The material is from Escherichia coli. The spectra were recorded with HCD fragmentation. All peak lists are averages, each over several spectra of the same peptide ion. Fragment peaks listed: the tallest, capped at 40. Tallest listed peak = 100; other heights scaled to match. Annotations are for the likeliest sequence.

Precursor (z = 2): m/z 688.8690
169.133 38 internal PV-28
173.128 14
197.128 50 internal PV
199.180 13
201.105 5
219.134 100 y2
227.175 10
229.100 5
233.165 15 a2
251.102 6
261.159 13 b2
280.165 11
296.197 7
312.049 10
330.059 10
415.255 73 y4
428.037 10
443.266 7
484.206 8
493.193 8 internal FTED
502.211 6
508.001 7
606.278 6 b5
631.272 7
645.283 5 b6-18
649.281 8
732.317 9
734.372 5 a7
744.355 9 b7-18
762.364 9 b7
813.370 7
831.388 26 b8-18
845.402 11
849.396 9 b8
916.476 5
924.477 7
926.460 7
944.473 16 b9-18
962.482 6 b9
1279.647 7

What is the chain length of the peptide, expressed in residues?
The peptide has 13 residues.

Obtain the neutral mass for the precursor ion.
Applying (m/z − 1.00728) × 2 yields 1375.723 Da.

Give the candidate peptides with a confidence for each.
IFTEDGVSIPVTV
Confidence: 99%
Lower-ranked matches: none close

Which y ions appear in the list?
y2 and y4.